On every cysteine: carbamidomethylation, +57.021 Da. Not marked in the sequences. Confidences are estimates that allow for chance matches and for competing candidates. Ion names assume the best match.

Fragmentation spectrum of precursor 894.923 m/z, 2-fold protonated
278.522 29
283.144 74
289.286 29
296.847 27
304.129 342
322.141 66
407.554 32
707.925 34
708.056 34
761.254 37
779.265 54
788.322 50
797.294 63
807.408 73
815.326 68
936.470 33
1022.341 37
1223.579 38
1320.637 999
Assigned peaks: 304.129 b3-H2O, 322.141 b3, 807.408 y6, 936.470 y7, 1223.579 y9, 1320.637 y10
Putative peptide: GTYFPTWEGLFWER (0.90)
Molecular formula: C88H113N19O22 | Monoisotopic mass: 1787.8308 Da | Bonds covered: 5 of 13 | Protein match: Pre-mRNA-splicing factor 8 homolog (prp-8, P34369) | Protein positions: 1485-1498 | Taxon: Caenorhabditis elegans | Precursor neutral mass: 1787.831 Da | Order not shown by the fragments: G1-Y3, T6-W7, G9-R14

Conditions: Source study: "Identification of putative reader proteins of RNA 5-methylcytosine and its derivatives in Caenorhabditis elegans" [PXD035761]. The material is from Caenorhabditis elegans. Peptides were generated by digestion with trypsin. Spectra were acquired on Q Exactive. The peak lists were processed by MaxQuant, which moves fragments of known charge to their 1+ m/z.